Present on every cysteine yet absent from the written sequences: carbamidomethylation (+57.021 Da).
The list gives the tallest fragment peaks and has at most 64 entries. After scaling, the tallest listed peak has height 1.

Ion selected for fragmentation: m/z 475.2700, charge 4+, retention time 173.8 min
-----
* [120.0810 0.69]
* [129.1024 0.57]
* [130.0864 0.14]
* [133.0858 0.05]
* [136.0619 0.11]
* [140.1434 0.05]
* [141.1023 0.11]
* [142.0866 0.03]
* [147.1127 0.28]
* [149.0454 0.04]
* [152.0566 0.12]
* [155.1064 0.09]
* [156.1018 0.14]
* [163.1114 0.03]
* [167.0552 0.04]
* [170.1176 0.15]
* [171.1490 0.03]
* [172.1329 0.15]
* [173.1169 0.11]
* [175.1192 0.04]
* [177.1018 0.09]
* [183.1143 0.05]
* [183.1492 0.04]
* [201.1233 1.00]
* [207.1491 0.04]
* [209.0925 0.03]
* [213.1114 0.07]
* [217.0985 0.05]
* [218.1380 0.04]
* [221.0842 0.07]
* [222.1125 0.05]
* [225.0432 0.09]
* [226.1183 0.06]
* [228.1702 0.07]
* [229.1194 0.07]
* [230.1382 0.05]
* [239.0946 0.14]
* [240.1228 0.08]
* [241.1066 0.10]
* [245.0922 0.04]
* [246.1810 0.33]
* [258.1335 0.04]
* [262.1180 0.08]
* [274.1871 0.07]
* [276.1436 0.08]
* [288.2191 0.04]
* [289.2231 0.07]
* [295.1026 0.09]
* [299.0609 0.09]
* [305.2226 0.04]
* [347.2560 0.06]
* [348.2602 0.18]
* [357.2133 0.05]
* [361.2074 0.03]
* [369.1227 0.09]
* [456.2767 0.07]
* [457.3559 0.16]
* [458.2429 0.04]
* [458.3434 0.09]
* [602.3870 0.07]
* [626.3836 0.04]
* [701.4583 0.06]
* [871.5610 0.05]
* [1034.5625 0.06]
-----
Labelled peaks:
y1 +K 147.1127
y2 +V 246.1810
y3 +D 361.2074
y5 +KL 602.3870
y6 +V 701.4583
y8 +GL 871.5610
b2 +DI 229.1194
y1-H2O 129.1024
y1-NH3 130.0864
y2-H2O 228.1702
y4-H2O 456.2767
a2 201.1233
int. GFG 262.1180
int. KLD 357.2133
imm(F) 120.0810
Match: DIFNKGFGFGLVKLDVK selected as M+1 - 0.90
Intensity explained: 50%
Backbone bonds with an ion: 7 of 16
Measured neutral mass: 1897.051 Da (M+1 peak)

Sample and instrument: Source species: Homo sapiens. The study maps proteome changes in primary human peripheral blood mononuclear cells upon inflammatory stimulation and subsequent dexamethasone treatment. This dataset holds the nuclear protein fraction of untreated control cells from three donors, each split into four fractions and measured twice. Recorded for this sample: material: peripheral blood mononuclear cells; treatment: untreated control; extract: nuclear proteins; method: Q Exactive LC-MS/MS. Digestion protease: trypsin. Peptide fragmentation: HCD.